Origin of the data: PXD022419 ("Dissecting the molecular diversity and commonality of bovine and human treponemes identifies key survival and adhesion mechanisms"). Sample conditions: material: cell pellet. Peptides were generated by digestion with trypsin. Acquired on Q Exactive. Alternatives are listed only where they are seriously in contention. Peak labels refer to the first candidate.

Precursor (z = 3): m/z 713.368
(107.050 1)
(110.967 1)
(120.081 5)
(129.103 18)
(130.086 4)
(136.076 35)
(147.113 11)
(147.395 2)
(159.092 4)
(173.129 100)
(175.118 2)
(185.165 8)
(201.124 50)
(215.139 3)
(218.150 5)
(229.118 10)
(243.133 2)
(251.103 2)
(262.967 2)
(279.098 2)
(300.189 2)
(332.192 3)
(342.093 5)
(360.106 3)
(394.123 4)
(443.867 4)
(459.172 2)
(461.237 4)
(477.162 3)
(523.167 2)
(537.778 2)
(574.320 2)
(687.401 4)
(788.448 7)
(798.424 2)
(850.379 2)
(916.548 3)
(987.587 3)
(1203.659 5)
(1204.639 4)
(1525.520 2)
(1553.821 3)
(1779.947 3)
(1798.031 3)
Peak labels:
- 147.113: y1 +K
- 218.150: y2 +A
- 332.192: y3 +N
- 461.237: y4 +E
- 574.320: y5 +L
- 687.401: y6 +L
- 788.448: y7 +T
- 916.548: y8 +K
- 987.587: y9 +A
- 1203.659: y11 +DT
- 201.124: b2 +SL
- 300.189: b3 +V
- 129.103: y1-H2O
- 130.086: y1-NH3
- 173.129: a2
- 215.139: int(TL)
- 229.118: int(VE)
- 243.133: int(LE)
- 251.103: int(DY-CO)
- 279.098: int(DY)
- 342.093: int(EDD-H2O)
- 360.106: int(EDD)
- 394.123: int(DDY)
- 459.172: int(VEDD)
- 523.167: int(EDDY)
- 136.076: immonium Y
Match: SLVEDDYLDTAKTLLENAK
Reliability: very high, 99%
Elemental formula: C93H152N22O35 | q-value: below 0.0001 | From protein: Phosphoglycerate kinase (pgk, A0A0B7GTT2) | Position in protein: 259-277 | Observed mass: 2137.082 Da | Order taken from the database: S1-L2, E4-L8, D9-T10